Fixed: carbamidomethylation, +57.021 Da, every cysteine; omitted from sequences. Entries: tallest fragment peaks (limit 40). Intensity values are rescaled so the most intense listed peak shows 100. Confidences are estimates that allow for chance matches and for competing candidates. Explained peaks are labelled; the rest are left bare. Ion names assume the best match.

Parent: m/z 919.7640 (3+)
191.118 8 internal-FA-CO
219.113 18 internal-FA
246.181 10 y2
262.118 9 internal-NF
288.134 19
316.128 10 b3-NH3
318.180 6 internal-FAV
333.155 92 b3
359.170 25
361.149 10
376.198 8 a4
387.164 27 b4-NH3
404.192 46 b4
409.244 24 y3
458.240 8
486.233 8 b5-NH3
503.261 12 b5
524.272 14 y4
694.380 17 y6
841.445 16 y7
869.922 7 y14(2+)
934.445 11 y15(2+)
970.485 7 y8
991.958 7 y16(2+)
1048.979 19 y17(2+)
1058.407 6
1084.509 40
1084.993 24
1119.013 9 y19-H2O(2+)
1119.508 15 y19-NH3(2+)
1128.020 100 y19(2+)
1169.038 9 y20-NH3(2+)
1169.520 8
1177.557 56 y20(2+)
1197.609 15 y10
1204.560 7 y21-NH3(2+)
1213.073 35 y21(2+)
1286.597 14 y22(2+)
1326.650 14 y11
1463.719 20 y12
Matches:
1. ANFAVSANDEFQHELNEFGLDYVK 99%
Mods: none; Theoretical neutral mass: 2756.2718 Da; Protein: Protein disulfide-isomerase (PSYICH_LOCUS4166, A0A9P0CMB4); Position in protein: 288-311; Taxon: Psylliodes chrysocephalus; Precursor neutral mass: 2756.270 Da; Residues the ladder does not order: A1-N2, S6-A7, F11-Q12, L15-N16, G19-L20, V23-K24

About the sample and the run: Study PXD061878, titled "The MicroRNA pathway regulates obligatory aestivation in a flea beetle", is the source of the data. Biological source: Psylliodes chrysocephalus. Conditions of this sample: material: whole body, adult females (pool of 4). Cleavage enzyme: trypsin. Mass spectrometer: Q Exactive. Fragmentation method: HCD.